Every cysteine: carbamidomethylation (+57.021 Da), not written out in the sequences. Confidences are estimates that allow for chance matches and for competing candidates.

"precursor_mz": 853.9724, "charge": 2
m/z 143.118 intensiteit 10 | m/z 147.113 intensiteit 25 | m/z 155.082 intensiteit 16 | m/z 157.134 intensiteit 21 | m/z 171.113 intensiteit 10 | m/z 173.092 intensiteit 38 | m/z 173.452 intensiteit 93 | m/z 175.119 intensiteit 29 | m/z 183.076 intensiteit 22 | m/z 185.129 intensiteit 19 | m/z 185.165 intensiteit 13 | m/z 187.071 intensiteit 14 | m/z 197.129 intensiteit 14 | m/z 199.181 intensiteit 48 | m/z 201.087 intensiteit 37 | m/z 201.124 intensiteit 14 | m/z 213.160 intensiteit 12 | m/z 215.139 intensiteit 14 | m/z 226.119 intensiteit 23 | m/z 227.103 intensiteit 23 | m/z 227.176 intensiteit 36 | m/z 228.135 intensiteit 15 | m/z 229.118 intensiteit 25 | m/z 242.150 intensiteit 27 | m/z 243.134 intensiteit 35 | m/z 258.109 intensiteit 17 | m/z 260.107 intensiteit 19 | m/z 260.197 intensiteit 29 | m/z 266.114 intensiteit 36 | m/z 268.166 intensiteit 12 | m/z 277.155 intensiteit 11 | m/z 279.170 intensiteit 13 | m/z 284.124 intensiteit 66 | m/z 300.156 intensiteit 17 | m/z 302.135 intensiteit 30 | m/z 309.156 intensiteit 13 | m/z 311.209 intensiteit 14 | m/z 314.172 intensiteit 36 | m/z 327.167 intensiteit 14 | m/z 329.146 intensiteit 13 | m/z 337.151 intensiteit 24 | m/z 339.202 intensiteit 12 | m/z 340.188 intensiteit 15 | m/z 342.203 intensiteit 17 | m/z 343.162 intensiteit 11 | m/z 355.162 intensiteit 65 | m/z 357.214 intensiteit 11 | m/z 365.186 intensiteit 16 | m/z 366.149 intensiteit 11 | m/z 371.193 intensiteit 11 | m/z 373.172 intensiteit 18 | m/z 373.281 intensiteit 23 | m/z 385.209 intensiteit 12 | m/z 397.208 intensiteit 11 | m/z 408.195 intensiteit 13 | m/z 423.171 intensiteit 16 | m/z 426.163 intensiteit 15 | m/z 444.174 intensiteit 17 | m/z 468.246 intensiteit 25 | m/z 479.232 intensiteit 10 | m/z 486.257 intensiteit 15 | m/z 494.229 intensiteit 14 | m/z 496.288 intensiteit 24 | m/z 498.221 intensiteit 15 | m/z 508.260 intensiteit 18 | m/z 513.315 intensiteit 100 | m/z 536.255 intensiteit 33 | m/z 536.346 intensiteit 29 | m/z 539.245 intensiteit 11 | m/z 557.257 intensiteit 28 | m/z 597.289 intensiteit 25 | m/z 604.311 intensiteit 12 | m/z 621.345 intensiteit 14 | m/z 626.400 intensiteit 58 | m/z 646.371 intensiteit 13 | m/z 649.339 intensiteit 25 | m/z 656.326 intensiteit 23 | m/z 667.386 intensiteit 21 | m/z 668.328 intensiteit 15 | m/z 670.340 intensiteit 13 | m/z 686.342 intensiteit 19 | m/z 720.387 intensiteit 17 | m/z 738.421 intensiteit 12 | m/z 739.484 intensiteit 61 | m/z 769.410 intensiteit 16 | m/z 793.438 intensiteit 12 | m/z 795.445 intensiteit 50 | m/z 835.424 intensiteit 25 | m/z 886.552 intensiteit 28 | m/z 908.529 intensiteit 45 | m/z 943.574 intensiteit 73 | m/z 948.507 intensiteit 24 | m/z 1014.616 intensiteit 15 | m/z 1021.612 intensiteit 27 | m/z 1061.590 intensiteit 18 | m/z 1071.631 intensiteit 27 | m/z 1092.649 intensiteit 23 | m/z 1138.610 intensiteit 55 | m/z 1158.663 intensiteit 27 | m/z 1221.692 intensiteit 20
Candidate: EATALEAIIGAMYLLK (99%)
Modifications: none
Chemical formula: C78H131N17O23S
Share of listed intensity explained: 34%
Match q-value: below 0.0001
Protein: Mini-ribonuclease 3-like protein (mrnCL, Q8RIL0)
Protein's organism: Fusobacterium nucleatum
Neutral mass: 1705.930 Da
Residues whose order the peaks leave open: E1-A2
Assignments: y1 (147.113) | y2 (260.197) | y3 (373.281) | y4 (536.346) | y5 (667.386) | y6 (738.421) | y7 (795.445) | y8 (908.529) | y9 (1021.612) | y10 (1092.649) | y11 (1221.692) | b2 (201.087) | b3 (302.135) | b4 (373.172) | b5 (486.257) | b7 (686.342) | b2-H2O (183.076) | b3-H2O (284.124) | b4-H2O (355.162) | b5-H2O (468.246) | b6-H2O (597.289) | b7-H2O (668.328) | a2 (173.092) | internal IGA (242.150) | internal GAM (260.107) | internal ALE (314.172) | internal ATAL (357.214) | internal AMY (366.149) | internal ALEA (385.209) | internal MYL (408.195) | internal GAMY (423.171) | internal AMYL (479.232)

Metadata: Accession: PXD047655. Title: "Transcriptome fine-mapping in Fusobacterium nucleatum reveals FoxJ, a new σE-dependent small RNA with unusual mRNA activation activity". The specimen is from Fusobacterium nucleatum subsp. nucleatum ATCC 23726. The enzyme used for digestion was trypsin. How were the spectra acquired? On Orbitrap Fusion, using HCD.